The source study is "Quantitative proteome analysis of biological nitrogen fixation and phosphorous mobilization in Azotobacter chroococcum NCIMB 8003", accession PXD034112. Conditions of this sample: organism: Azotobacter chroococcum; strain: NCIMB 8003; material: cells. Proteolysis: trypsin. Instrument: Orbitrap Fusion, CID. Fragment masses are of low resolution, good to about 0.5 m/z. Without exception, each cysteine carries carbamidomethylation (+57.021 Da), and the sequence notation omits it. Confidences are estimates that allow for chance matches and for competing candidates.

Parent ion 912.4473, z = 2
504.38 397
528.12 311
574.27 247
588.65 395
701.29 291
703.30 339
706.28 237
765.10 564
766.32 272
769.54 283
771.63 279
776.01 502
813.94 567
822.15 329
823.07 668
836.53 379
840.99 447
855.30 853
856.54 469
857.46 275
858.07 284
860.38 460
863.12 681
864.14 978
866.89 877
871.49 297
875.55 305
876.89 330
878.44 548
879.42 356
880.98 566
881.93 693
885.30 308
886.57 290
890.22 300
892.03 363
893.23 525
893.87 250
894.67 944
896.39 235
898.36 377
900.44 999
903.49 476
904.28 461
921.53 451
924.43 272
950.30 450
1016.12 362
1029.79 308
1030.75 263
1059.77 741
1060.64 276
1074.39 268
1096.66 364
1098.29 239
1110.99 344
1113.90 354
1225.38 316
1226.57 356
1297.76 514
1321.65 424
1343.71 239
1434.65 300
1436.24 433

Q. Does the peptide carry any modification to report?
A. Yes, the peptide bears oxidation on M12.

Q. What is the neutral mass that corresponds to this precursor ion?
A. By the relation M = (m/z − 1.00728) × 2, M is 1822.880 Da.

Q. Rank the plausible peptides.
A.
  VPETTAEFAINM[Oxidation]SNQR: 99%

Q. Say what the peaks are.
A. y15^2 863.12, y6 765.10, y7 878.44, parent-18^2 903.49, y4 504.38, y9 1096.66, y7 iso1 879.42, y10 1225.38, b5 528.12, b8 875.55

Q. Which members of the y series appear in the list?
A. y4, y6, y7, y9, y10 and y15.